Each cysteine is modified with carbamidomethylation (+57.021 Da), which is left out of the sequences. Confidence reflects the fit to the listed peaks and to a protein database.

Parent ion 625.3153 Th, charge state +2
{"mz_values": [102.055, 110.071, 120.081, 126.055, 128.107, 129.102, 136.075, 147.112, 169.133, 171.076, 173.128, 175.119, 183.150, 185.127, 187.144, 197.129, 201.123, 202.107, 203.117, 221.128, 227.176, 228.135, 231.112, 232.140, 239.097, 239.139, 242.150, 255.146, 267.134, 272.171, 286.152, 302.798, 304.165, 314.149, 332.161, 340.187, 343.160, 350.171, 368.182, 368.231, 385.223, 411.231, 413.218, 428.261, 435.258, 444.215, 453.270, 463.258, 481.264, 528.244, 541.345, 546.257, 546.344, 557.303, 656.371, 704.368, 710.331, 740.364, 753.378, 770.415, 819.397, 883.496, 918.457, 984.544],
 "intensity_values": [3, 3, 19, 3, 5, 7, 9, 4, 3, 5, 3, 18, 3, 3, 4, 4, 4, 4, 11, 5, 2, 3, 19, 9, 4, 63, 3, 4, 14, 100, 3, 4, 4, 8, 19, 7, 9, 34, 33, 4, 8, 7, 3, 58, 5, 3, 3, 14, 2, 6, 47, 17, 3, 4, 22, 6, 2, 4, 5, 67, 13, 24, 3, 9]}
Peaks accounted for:
- Imm-F, 120.081
- y1, 175.119
- a2, 203.117
- b2, 231.112
- y2-NH3, 255.146
- y2, 272.171
- a3, 304.165
- b3-H2O, 314.149
- b3, 332.161
- b4-H2O, 413.218
- y4, 444.215
- b5-H2O, 528.244
- b5, 546.257
- y5, 557.303
- y6, 704.368
- y7, 819.397
- y8, 918.457
Possible sequences:
* (+26)-FGTVDFLGDPR 85%
* none of these 15%
Modified residues: an acetaldehyde adduct on the N-terminus | Calculated mass: 1248.6139 Da | Error: +1.7 ppm | Matched intensity: 32% | Backbone bonds with an ion: 8 of 10 | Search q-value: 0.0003 | Species: Mus musculus | Observed mass: 1248.616 Da | Order not fixed by the main ion series: F1-G2, G8-D9

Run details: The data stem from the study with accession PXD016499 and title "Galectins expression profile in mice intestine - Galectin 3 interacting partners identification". The sample was taken from Mus musculus. Experimental condition: strain: C57BL/6; material: jejunum enterocytes. Peptides were generated by digestion with trypsin. The technique used to fragment the peptides was HCD.